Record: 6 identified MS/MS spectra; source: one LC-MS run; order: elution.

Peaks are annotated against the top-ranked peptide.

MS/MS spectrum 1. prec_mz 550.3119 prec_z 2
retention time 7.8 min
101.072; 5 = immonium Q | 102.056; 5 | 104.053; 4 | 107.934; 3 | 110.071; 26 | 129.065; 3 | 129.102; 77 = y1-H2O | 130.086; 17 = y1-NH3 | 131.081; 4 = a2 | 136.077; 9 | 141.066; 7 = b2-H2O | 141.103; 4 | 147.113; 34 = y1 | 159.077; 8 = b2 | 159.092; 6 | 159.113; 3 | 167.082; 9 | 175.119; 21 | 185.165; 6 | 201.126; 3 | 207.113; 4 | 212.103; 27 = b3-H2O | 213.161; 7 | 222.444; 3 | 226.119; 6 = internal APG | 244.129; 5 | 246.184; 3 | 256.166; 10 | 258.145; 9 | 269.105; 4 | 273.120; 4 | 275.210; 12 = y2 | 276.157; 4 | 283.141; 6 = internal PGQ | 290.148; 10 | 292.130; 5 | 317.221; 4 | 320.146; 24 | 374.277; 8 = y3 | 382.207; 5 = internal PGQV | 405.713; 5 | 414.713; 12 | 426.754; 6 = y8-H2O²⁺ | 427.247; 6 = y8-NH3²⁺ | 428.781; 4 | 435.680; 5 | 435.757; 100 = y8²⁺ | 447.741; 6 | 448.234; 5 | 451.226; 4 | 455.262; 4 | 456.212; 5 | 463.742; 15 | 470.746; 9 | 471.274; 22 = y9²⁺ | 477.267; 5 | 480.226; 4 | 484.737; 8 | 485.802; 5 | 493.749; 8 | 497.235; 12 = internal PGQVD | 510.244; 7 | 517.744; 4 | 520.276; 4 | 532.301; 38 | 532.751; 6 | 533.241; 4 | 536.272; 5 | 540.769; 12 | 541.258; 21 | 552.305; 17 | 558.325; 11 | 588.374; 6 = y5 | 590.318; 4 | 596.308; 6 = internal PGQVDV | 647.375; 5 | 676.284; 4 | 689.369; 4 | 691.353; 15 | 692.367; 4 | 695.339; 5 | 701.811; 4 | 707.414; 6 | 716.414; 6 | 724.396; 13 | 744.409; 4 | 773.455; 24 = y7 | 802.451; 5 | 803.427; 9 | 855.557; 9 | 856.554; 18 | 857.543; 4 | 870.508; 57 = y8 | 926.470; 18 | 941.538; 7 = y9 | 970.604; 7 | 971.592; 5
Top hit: ASAPGQVDVKK
ID confidence: confident, 99%
Modifications: none
Intensity explained: 45%
Protein match: 3-dehydroquinate dehydratase (aroD, Q6LXF7)
Location: 199-209
Neutral mass: 1098.609 Da

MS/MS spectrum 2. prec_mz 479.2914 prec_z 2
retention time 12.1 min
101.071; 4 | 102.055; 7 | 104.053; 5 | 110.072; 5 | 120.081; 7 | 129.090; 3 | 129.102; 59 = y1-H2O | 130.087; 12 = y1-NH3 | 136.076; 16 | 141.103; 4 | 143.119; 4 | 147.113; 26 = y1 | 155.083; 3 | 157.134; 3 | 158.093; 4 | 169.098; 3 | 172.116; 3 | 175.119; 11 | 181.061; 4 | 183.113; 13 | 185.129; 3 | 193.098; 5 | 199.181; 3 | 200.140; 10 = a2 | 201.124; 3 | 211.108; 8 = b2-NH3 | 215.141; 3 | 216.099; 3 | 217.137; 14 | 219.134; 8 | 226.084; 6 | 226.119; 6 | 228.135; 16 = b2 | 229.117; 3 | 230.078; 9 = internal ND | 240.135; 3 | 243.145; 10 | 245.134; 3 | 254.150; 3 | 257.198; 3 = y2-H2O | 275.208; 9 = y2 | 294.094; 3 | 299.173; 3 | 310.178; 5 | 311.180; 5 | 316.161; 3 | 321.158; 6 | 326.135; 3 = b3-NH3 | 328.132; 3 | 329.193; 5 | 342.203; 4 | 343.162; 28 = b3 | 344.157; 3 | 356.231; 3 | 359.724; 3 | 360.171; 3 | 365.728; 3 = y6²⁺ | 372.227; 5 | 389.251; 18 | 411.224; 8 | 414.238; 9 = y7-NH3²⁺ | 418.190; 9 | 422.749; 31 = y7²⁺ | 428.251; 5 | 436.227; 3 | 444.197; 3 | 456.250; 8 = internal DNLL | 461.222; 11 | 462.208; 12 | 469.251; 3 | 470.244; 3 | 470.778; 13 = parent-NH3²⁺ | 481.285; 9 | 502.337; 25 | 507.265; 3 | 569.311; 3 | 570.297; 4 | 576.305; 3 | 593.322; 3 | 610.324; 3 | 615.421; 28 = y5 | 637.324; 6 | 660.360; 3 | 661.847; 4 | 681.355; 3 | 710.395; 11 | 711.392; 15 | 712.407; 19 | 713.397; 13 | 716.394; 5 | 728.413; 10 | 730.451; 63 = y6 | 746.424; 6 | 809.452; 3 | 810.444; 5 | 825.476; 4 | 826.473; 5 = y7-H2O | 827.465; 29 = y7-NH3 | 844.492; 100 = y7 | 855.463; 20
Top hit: LNDNLLKK
ID confidence: probable, 95%
Modifications: none
Intensity explained: 50%
Protein match: Uncharacterized protein (HNP94_001416, A0A7J9PNX3)
Location: 313-320
Neutral mass: 956.568 Da

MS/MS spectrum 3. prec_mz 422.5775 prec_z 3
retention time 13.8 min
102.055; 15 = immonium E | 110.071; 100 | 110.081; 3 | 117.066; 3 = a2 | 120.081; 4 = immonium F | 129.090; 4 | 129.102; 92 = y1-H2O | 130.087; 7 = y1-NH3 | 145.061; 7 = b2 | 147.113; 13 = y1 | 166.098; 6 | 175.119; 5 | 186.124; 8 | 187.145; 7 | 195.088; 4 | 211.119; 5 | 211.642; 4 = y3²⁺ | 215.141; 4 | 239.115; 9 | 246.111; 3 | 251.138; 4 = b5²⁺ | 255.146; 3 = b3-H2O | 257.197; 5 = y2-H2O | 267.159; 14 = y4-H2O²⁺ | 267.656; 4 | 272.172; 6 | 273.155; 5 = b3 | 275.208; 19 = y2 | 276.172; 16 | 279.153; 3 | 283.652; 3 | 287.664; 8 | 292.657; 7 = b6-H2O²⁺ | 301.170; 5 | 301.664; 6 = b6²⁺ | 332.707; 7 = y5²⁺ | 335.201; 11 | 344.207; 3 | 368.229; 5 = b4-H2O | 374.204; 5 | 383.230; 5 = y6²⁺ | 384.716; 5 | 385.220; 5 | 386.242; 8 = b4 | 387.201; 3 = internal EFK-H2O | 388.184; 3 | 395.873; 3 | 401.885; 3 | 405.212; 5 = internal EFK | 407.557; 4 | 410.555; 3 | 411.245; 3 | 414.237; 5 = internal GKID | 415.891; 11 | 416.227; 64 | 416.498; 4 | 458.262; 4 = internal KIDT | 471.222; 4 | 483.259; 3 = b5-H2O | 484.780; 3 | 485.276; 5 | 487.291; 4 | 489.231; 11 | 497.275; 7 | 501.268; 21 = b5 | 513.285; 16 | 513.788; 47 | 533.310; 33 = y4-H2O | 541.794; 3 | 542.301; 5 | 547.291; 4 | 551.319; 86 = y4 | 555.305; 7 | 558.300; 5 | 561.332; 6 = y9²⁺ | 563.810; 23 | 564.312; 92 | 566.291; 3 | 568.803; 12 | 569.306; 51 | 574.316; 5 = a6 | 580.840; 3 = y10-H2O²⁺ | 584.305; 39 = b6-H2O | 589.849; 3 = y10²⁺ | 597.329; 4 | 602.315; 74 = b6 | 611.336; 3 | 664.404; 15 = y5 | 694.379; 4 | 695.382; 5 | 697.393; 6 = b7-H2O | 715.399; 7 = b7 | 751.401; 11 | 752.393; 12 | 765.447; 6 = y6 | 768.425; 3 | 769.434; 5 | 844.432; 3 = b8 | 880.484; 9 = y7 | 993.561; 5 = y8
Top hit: SGKIDTIEFKK
ID confidence: confident, 99%
Modifications: none
Intensity explained: 46%
Protein match: Conserved hypothetical archaeal protein (MMP1217, Q6LXX8)
Location: 44-54
Neutral mass: 1264.711 Da

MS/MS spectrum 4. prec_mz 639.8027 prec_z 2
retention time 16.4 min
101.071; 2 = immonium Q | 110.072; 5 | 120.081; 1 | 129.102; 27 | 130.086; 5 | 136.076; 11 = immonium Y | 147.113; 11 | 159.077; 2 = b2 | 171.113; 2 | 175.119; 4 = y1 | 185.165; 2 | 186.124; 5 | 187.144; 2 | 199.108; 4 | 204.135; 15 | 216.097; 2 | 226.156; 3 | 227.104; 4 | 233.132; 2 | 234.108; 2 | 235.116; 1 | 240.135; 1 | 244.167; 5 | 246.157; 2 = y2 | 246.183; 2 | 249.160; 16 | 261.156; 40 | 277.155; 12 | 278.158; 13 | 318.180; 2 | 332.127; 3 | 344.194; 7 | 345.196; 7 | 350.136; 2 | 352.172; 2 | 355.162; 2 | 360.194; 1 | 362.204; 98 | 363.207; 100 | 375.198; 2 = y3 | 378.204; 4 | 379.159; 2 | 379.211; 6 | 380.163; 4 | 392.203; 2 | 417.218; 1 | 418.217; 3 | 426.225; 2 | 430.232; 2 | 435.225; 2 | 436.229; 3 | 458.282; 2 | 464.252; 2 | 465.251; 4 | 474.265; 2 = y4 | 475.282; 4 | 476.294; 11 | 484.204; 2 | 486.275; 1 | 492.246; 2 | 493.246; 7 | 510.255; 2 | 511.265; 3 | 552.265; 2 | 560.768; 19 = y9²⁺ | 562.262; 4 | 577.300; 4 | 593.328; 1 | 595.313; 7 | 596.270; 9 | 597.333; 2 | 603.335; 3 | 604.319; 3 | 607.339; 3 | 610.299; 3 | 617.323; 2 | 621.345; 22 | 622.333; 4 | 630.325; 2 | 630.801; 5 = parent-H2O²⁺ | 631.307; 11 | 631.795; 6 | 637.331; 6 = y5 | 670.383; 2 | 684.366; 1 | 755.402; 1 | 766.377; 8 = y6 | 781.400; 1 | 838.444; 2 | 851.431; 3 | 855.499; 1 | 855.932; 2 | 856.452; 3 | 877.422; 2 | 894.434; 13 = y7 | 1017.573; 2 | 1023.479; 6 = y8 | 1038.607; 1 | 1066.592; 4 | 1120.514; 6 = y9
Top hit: GTPEQEYVEAR
ID confidence: probable, 90%
Modifications: none
Intensity explained: 13%
Protein match: Translin related protein (MMP1542, Q6LX11)
Location: 72-82
Neutral mass: 1277.591 Da
Likely co-fragmented peptide: IGRIEDATPIPHDGTTPK/3 at m/z 640.01, with 147.113 -> y1, 171.113 -> b2, 244.167 -> y2, 684.366 -> b6, 755.402 -> b7, 856.452 -> b8, 1066.592 -> b10

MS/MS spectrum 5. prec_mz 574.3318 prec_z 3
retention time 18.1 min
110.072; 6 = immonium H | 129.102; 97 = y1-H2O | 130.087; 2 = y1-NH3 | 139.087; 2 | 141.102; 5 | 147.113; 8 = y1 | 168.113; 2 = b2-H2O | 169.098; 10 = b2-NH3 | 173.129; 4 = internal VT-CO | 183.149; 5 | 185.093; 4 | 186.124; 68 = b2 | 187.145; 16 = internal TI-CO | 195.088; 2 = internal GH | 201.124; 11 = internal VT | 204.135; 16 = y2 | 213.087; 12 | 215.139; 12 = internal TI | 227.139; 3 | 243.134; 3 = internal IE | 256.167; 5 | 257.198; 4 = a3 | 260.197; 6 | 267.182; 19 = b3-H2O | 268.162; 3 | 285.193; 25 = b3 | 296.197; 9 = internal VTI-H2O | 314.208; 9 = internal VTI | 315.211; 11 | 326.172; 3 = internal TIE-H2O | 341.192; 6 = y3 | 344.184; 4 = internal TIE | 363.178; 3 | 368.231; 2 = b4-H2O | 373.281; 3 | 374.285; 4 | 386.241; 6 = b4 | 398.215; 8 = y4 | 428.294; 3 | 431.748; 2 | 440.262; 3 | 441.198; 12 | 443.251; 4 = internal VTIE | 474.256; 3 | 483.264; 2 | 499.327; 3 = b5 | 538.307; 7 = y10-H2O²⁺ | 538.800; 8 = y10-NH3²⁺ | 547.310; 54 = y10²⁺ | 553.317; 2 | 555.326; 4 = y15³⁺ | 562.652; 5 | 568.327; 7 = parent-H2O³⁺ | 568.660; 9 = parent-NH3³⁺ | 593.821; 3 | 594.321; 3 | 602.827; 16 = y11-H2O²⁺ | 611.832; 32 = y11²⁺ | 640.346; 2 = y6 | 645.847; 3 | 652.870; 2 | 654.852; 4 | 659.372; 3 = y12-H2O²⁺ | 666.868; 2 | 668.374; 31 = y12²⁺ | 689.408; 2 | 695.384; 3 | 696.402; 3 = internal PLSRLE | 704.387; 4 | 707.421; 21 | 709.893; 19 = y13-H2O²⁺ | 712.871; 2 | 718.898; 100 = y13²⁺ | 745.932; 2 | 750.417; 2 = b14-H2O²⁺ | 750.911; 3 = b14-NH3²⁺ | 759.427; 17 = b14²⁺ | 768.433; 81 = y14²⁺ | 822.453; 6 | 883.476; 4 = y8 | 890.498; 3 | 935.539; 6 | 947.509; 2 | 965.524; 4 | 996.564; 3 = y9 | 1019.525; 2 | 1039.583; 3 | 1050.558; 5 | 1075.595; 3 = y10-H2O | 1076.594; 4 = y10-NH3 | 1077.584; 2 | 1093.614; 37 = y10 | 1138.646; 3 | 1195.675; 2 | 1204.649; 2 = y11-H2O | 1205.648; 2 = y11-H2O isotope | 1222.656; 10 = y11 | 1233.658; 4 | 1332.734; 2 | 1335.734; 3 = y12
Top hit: GKVTIEPLSRLEGHGK
ID confidence: confident, 99%
Modifications: none
Intensity explained: 81%
Protein match: F420-non-reducing hydrogenase subunit alpha (vhuA, Q6LWL5)
Location: 2-17
Neutral mass: 1719.974 Da

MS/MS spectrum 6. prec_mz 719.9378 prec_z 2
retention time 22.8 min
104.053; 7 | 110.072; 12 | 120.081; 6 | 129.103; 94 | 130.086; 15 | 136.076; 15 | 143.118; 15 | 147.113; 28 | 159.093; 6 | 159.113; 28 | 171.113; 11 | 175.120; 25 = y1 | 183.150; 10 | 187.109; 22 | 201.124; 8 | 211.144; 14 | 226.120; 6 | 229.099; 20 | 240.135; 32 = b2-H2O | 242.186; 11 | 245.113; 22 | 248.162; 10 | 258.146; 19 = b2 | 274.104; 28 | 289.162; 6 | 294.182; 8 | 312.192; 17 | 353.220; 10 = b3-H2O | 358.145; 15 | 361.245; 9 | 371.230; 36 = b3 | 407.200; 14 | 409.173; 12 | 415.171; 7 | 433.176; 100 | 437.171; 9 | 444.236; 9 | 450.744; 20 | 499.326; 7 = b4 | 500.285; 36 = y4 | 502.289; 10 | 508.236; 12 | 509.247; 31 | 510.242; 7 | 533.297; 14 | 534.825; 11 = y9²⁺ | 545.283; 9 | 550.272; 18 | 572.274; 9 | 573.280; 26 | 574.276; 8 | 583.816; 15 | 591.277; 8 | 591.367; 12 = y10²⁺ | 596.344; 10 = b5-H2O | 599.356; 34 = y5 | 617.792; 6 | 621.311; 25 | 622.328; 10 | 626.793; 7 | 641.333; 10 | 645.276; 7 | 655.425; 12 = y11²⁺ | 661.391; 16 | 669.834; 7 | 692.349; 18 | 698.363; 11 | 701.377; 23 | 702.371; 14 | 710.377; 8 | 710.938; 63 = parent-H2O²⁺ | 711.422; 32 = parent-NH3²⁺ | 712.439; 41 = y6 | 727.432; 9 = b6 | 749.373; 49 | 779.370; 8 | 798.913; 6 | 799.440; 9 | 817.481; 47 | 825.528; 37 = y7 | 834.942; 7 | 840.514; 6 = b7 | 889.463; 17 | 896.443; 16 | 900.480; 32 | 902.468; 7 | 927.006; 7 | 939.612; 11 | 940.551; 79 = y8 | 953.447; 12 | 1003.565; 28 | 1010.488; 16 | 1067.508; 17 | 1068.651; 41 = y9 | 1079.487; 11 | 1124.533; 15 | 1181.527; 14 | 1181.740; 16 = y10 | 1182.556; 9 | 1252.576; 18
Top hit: EKLKDLIVPVER
ID confidence: confident, 99%
Modifications: none
Intensity explained: 30%
Protein match: 4Fe-4S ferredoxin-type domain-containing protein (ehaR, Q6LX87)
Location: 28-39
Neutral mass: 1437.861 Da
Likely co-fragmented peptide: TGDYWGVKGDLTK/2 at m/z 720.37, with 147.113 -> y1, 248.162 -> y2, 274.104 -> b3, 361.245 -> y3, 437.171 -> b4, 533.297 -> y5, 661.391 -> y6, 817.481 -> y8, 1003.565 -> y9, 1079.487 -> b10

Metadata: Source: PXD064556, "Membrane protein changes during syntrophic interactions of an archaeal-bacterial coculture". Species in the dataset: Nitratidesulfovibrio vulgaris str. Hildenborough and Methanococcus maripaludis S2. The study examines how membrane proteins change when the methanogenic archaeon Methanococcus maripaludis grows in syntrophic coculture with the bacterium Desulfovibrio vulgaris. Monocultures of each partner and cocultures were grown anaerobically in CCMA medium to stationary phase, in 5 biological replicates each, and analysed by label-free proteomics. Conditions of this sample: treatment: monoculture; material: whole cells; medium: CCMA medium, anaerobic, 37 °C; time: stationary phase. Enzyme: trypsin. Acquisition details: instrument Orbitrap Exploris 480, fragmentation HCD.